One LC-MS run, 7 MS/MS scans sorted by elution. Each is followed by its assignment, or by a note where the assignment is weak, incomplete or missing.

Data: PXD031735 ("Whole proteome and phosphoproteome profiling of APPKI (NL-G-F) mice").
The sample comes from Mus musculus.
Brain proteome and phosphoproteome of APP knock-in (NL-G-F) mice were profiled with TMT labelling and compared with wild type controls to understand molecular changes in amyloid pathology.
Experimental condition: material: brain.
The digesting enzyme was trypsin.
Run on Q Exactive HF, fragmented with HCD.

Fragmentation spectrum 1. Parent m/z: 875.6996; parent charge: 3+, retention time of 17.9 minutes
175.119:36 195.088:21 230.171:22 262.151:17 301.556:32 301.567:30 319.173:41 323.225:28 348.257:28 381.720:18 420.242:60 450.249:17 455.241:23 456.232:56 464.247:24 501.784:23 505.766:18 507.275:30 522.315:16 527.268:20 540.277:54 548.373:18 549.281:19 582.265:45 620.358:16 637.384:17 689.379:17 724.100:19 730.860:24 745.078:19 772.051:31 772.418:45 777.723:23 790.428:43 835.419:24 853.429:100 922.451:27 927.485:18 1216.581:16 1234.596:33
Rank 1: [TMTpro]-DSLS[Phospho]THTS[Phospho]PSQS[Phospho]PNSVHGSR
Posterior probability: 0.55
Lower-ranked matches: [TMTpro]-DSLST[Phospho]HTS[Phospho]PSQS[Phospho]PNSVHGSR (prob. 0.20); [TMTpro]-DSLS[Phospho]THT[Phospho]SPSQS[Phospho]PNSVHGSR (prob. 0.10)
Annotated peaks for the leading candidate: 175.119 = y1+ | 195.088 = int. HG | 262.151 = y2+ | 319.173 = y3+ | 420.242 = b1+ | 456.232 = y4+ | 464.247 = b6-H3PO4++ | 507.275 = b2+ | 620.358 = b3+ | 689.379 = b4-H3PO4+ | 790.428 = b5-H3PO4+ | 835.419 = y8-H2O+ | 853.429 = y8+ | 922.451 = y9-H3PO4+ | 927.485 = b6-H3PO4+ | 1234.596 = y12-H3PO4+

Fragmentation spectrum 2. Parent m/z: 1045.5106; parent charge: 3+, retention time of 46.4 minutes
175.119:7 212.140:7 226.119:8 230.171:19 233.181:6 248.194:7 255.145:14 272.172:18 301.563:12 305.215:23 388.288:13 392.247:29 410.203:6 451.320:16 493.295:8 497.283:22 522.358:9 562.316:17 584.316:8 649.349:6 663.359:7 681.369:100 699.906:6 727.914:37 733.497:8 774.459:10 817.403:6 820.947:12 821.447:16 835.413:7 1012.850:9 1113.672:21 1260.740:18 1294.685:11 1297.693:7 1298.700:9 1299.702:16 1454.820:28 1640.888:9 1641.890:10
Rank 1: [TMTpro]-STS[Phospho]SGETSSGLDADGHFK[TMTpro]PSPQPR via the M+1 peak
Posterior probability: 0.60
Lower-ranked matches: [TMTpro]-STSS[Phospho]GETSSGLDADGHFK[TMTpro]PSPQPR via the M+1 peak (prob. 0.30)
Annotated peaks for the leading candidate: 175.119 = y1+ | 226.119 = int. PQ | 255.145 = y2-NH3+ | 272.172 = y2+ | 305.215 = tag ion | 392.247 = b1+ | 410.203 = int. PSPQ | 493.295 = b2+ | 497.283 = y4+ | 562.316 = b3-H3PO4+ | 584.316 = y5+ | 649.349 = b4-H3PO4+ | 663.359 = y6-H2O+ | 681.369 = y6+ | 727.914 = y10++ | 774.459 = int. GHFK[TMTpro] | 820.947 = y12++ | 821.447 = y12++ iso1 | 835.413 = b6-H3PO4+ | 1113.672 = y7+ | 1260.740 = y8+ | 1454.820 = y10+ | 1640.888 = y12+ | 1641.890 = y12+ iso1

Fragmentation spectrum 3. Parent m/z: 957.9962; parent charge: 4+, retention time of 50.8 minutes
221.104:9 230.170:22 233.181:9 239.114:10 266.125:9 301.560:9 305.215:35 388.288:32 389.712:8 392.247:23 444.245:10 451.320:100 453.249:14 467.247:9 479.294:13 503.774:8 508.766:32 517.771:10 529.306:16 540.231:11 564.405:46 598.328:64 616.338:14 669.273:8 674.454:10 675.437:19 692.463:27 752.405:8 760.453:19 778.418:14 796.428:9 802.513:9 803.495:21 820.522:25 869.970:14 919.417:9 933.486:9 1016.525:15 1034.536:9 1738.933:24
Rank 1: [TMTpro]-SHSPT[Phospho]HTPTPETK[TMTpro]PPTEDELHQQIK[TMTpro] via the M+1 peak
Posterior probability: 0.60
Lower-ranked matches: [TMTpro]-SHS[Phospho]PTHTPTPETK[TMTpro]PPTEDELHQQIK[TMTpro] via the M+1 peak (prob. 0.20); [TMTpro]-SHSPTHT[Phospho]PTPETK[TMTpro]PPTEDELHQQIK[TMTpro] via the M+1 peak (prob. 0.05)
Annotated peaks for the leading candidate: 221.104 = int. HT-H2O | 239.114 = int. HT | 266.125 = int. HQ | 305.215 = tag ion | 392.247 = b1+ | 451.320 = y1+ | 467.247 = b6-H3PO4++ | 479.294 = y5++ | 517.771 = b7-H3PO4++ | 529.306 = b2+ | 540.231 = int. PPTED | 564.405 = y2+ | 598.328 = b3-H2O+ | 616.338 = b3+ | 669.273 = int. PPTEDE | 674.454 = y3-H2O+ | 675.437 = y3-NH3+ | 692.463 = y3+ | 760.453 = int. PETK[TMTpro] | 796.428 = b5-H3PO4+ | 802.513 = y4-H2O+ | 803.495 = y4-NH3+ | 820.522 = y4+ | 869.970 = y12++ | 933.486 = b6-H3PO4+ | 1034.536 = b7-H3PO4+ | 1738.933 = y12+

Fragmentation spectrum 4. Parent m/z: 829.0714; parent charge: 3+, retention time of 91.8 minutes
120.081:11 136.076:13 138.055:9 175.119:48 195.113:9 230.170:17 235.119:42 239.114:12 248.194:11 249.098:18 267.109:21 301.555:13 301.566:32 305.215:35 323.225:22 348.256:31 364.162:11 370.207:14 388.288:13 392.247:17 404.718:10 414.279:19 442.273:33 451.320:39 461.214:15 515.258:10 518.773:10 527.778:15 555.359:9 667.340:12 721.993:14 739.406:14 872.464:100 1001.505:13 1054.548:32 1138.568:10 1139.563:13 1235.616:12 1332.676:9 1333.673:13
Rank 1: [TMTpro]-HLS[Phospho]DSLDPPHEPLFAGPDR via the M+1 peak
Posterior probability: 0.95
Annotated peaks: 120.081 = immonium F | 175.119 = y1+ | 195.113 = int. PP | 235.119 = int. PH | 239.114 = int. HE-CO | 249.098 = int. HE-H2O | 267.109 = int. HE | 305.215 = tag ion | 364.162 = int. PHE | 370.207 = b4-H3PO4++ | 414.279 = a1+ | 442.273 = b1+ | 461.214 = int. PPHE | 515.258 = y5+ | 527.778 = b7-H3PO4++ | 555.359 = b2+ | 739.406 = b4-H3PO4+ | 872.464 = y8+ | 1001.505 = y9+ | 1054.548 = b7-H3PO4+ | 1138.568 = y10+ | 1139.563 = y10+ iso1 | 1235.616 = y11+ | 1332.676 = y12+ | 1333.673 = y12+ iso1

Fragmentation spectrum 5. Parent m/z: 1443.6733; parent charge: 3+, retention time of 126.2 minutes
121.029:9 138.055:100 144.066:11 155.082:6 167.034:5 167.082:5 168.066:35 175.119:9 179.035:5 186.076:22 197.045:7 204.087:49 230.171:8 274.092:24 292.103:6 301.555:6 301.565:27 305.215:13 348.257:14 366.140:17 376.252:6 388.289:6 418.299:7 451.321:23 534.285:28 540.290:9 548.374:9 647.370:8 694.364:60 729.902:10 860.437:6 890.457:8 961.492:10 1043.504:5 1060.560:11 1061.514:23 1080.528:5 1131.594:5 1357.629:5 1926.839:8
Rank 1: [TMTpro]-NDINEAVALLTNERPGLDYGGYEPM[Oxidation]DSGGPS[Phospho]PGPGGGPR via the M+2 peak
Posterior probability: 0.85
Annotated peaks: 175.119 = y1+ | 305.215 = tag ion | 534.285 = b2+ | 540.290 = y6+ | 647.370 = b3+ | 694.364 = y8+ | 860.437 = y10-H3PO4+ | 890.457 = b5+ | 961.492 = b6+ | 1060.560 = b7+ | 1061.514 = y13-H3PO4+ | 1131.594 = b8+

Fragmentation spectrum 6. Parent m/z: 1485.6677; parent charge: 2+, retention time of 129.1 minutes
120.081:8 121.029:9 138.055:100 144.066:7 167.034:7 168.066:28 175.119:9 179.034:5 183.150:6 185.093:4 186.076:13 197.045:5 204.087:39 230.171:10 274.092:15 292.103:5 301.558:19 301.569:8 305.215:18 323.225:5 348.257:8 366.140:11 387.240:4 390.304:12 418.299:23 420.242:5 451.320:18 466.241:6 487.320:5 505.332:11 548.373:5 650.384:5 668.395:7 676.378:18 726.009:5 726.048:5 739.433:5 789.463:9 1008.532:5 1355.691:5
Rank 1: [TMTpro]-LSYAS[Phospho]AESLETM[Oxidation]S[Phospho]EAELPLGFSR via the M+2 peak
Posterior probability: 0.35
Lower-ranked matches: [TMTpro]-LSYAS[Phospho]AESLET[Phospho]M[Oxidation]SEAELPLGFSR via the M+2 peak (prob. 0.25); [TMTpro]-LSYAS[Phospho]AES[Phospho]LETM[Oxidation]SEAELPLGFSR via the M+2 peak (prob. 0.25)
Annotated peaks for the leading candidate: 120.081 = immonium F | 175.119 = y1+ | 305.215 = tag ion | 390.304 = a1+ | 418.299 = b1+ | 466.241 = y4+ | 487.320 = b2-H2O+ | 505.332 = b2+ | 650.384 = b3-H2O+ | 668.395 = b3+ | 676.378 = y6+ | 739.433 = b4+ | 789.463 = y7+ | 1008.532 = b7-H3PO4+

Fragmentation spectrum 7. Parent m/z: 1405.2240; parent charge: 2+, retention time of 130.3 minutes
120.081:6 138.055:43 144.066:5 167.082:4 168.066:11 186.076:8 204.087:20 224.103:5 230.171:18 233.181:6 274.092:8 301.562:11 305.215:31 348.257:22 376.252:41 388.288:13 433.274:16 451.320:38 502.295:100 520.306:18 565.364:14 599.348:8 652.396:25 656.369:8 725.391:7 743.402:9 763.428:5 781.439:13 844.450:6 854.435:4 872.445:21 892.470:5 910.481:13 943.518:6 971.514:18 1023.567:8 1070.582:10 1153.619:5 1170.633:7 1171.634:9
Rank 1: [TMTpro]-AGS[Phospho]PGSEVVTLQQFLEESNK[TMTpro] via the M+1 peak
Posterior probability: 0.80
Lower-ranked matches: [TMTpro]-AGSPGS[Phospho]EVVTLQQFLEESNK[TMTpro] via the M+1 peak (prob. 0.20)
Annotated peaks for the leading candidate: 120.081 = immonium F | 305.215 = tag ion | 348.257 = a1+ | 376.252 = b1+ | 433.274 = b2+ | 451.320 = y1+ | 502.295 = b3-H3PO4+ | 565.364 = y2+ | 599.348 = b4-H3PO4+ | 652.396 = y3+ | 656.369 = b5-H3PO4+ | 743.402 = b6-H3PO4+ | 763.428 = y4-H2O+ | 781.439 = y4+ | 872.445 = b7-H3PO4+ | 892.470 = y5-H2O+ | 910.481 = y5+ | 971.514 = b8-H3PO4+ | 1023.567 = y6+ | 1070.582 = b9-H3PO4+ | 1170.633 = y7+ | 1171.634 = b10-H3PO4+